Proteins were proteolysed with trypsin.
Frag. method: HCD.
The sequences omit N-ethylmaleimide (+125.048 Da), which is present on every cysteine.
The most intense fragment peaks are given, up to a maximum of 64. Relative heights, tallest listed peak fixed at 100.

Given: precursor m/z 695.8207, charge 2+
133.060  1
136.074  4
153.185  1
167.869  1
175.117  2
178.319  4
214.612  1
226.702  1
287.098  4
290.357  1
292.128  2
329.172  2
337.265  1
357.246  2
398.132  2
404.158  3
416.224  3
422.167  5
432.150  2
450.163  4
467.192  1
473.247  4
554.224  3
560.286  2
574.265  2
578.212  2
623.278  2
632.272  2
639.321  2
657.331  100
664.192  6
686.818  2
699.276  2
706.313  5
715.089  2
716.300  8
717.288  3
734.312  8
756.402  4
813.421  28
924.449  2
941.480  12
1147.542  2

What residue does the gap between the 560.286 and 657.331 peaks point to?
Delta = 97.045; match: proline (P) (residue mass 97.053).

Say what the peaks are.
175.117 (y1 +R), 416.224 (y4 +PSG), 473.247 (y5 +G), 560.286 (y6 +S), 657.331 (y7 +P), 329.172 (y7++), 756.402 (y8 +V), 813.421 (y9 +G), 941.480 (y10 +Q), 287.098 (b4), 450.163 (b5 +Y), 578.212 (b6 +Q), 734.312 (b8 +GV), 639.321 (y7-H2O), 924.449 (y10-NH3), 432.150 (b5-H2O), 716.300 (b8-H2O), 717.288 (b8-NH3), 422.167 (a5), 706.313 (a8), 686.818 (p-H2O++), 292.128 (YQ internal), 136.074 (immonium Y)

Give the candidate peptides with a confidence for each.
GGDGYQGVPSGPSGR (confidence 99%)